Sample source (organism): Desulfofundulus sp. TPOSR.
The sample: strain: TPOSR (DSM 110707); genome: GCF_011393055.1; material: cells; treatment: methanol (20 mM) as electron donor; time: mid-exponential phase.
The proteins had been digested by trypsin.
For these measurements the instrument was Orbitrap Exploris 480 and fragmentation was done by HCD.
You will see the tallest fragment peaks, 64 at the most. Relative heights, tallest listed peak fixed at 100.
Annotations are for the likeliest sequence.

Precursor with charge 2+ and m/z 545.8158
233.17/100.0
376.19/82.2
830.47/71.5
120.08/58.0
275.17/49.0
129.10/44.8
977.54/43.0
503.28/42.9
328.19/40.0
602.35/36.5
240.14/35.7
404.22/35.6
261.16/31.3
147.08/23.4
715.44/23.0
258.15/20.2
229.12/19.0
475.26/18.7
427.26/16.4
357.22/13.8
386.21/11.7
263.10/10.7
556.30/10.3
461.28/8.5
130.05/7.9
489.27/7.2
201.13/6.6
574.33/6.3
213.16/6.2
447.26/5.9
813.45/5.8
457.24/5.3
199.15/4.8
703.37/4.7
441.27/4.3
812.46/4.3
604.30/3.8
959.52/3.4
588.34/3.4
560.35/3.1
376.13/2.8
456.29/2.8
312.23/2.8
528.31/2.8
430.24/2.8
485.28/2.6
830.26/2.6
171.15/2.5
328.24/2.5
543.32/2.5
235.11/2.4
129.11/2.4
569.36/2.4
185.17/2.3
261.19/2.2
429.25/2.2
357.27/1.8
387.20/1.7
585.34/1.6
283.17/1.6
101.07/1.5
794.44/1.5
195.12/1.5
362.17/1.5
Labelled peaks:
  147.08 y1+
  275.17 y2+
  404.22 y3+
  503.28 y4+
  602.35 y5+
  715.44 y6+
  830.47 y7+
  977.54 y8+
  261.16 b2+
  376.19 b3+
  489.27 b4+
  588.34 b5+
  130.05 y1-NH3+
  258.15 y2-NH3+
  386.21 y3-H2O+
  485.28 y4-H2O+
  812.46 y7-H2O+
  813.45 y7-NH3+
  959.52 y8-H2O+
  233.17 a2+
  461.28 a4+
  560.35 a5+
  171.15 int. VV-CO
  185.17 int. LV-CO
  199.15 int. VV
  201.13 int. DL-CO
  213.16 int. LV
  229.12 int. DL
  235.11 int. FD-CO
  263.10 int. FD
  312.23 int. LVV
  328.19 int. DLV
  357.22 int. VEK
  427.26 int. DLVV
  441.27 int. LVVE
  456.29 int. VVEK
  475.26 int. FDLV
  101.07 immonium Q
  120.08 immonium F
Potential peptides:
1) IFDLVVEKQ (firm, 99%)
Modifications: none | Elemental formula: C51H83N11O15 | Explained intensity: 84% | Cleavages seen: 8 of 8 | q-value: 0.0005 | Precursor neutral mass: 1089.617 Da | Specificity: one end was not made by the enzyme | Order not fixed by the main ion series: none